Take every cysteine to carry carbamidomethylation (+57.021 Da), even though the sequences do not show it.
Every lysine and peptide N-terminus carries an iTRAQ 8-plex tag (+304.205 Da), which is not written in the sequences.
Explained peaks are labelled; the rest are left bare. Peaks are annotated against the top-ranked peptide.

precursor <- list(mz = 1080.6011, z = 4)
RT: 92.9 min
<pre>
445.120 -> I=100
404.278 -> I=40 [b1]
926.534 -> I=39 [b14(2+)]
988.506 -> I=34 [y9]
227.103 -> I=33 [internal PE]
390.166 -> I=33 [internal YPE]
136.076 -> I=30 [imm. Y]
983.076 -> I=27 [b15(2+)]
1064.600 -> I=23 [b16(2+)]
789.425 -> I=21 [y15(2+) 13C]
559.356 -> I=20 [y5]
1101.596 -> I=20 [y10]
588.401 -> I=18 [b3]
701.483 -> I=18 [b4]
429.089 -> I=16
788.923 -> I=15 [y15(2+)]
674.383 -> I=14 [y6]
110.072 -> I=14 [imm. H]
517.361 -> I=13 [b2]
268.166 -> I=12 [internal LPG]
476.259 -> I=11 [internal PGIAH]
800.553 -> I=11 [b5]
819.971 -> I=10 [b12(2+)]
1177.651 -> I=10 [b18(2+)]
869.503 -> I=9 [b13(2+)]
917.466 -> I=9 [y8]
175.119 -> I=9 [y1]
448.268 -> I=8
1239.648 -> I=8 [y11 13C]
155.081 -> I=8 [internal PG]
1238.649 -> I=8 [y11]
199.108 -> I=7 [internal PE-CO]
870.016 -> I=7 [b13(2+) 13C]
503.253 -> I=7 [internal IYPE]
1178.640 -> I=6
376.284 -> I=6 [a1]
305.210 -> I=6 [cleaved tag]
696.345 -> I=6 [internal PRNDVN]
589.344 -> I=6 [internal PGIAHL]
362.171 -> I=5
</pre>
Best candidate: VLALVQEVPRNDVNIYPEYILPGIAHLAQDDATIVR
Estimated confidence: 99%
Precursor mass error: +2.8 ppm
Protein: Phosphoinositide 3-kinase regulatory subunit 4 (Pik3r4, P0C0R5)
Residues: 444-479
Precursor neutral mass: 4318.375 Da
Order not fixed by the main ion series: Q6-D12, P17-E18, Y19-L21, P22-A25, Q29-D30, A32-V35

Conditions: Sample source (organism): Rattus rattus. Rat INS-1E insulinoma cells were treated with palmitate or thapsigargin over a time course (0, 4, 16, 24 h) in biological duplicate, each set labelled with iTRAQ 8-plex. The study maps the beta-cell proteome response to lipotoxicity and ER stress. The sample: material: INS-1E insulinoma cells; strain: INS-1E. Protein digestion was performed with trypsin. Instrument and fragmentation method: LTQ Orbitrap Velos, HCD.